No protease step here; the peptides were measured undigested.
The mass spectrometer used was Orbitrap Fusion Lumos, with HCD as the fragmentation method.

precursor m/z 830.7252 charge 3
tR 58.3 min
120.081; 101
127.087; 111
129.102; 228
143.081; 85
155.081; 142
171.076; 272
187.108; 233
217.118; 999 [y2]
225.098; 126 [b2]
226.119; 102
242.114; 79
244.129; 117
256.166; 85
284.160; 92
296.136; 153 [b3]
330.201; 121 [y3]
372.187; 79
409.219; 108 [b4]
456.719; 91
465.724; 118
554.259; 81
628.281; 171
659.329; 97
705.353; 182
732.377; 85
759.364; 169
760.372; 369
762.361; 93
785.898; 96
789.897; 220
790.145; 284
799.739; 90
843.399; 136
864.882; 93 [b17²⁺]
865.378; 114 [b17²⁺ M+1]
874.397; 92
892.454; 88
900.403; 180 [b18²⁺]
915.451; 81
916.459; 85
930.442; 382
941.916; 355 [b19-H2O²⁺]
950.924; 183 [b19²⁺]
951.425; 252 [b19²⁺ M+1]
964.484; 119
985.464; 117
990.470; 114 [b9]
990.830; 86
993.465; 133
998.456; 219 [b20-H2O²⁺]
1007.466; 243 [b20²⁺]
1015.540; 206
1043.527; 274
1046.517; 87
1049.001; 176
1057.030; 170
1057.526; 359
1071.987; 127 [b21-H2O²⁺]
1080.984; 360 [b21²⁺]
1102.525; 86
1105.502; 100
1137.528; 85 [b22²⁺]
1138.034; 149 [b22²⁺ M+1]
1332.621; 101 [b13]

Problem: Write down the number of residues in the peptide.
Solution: Residues: 24.

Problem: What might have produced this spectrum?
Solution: SHAISEHVEDAGVHSGDATLM(ox)LPT (confidence 0.99)

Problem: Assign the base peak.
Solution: What appears at m/z 217.118 is y2, namely the last 2 residues (PT), charge 1+.

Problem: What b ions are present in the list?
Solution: b2, b3, b4, b9, b13, b17, b18, b19, b20, b21 and b22.